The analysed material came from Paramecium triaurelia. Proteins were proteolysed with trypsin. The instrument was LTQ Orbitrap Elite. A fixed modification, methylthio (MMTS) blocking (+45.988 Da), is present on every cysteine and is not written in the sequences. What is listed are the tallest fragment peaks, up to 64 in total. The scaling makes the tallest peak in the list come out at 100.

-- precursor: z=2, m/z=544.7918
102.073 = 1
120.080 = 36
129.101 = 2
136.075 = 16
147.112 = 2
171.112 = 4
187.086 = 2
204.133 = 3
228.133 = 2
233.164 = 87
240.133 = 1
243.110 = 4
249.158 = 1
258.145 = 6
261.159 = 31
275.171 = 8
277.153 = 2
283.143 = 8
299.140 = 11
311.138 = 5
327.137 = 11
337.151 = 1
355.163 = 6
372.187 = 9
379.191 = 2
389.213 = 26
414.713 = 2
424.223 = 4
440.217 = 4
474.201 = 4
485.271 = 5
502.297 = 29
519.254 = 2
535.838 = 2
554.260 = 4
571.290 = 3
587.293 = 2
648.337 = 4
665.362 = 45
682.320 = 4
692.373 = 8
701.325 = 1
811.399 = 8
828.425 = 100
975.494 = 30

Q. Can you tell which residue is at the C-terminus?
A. Residue: lysine (K).

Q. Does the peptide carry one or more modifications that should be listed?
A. No, there is none to report.

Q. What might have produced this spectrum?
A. LFYYLNQK
Est. probability: 99%

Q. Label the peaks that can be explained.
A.
120.080,Imm-F
129.101,y1-H2O
136.075,Imm-Y
147.112,y1
228.133,int. LN
233.164,a2
243.110,int. NQ
249.158,int. YL-CO
258.145,y2-NH3
261.159,b2
275.171,y2
277.153,int. YL
283.143,int. FY-CO
311.138,int. FY
372.187,y3-NH3
389.213,y3
414.713,y6 2+
424.223,b3
440.217,int. YYL
474.201,int. FYY
485.271,y4-NH3
502.297,y4
519.254,int. YLNQ
554.260,int. YYLN
587.293,b4
648.337,y5-NH3
665.362,y5
811.399,y6-NH3
828.425,y6
975.494,y7

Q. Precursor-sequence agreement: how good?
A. Theoretical m/z = 544.7924, thus error = -1.1 ppm.

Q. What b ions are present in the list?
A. b2, b3 and b4.

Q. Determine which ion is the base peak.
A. The ion y6 gives the peak at m/z 828.425; it corresponds to the last 6 residues (YYLNQK), charge 1+.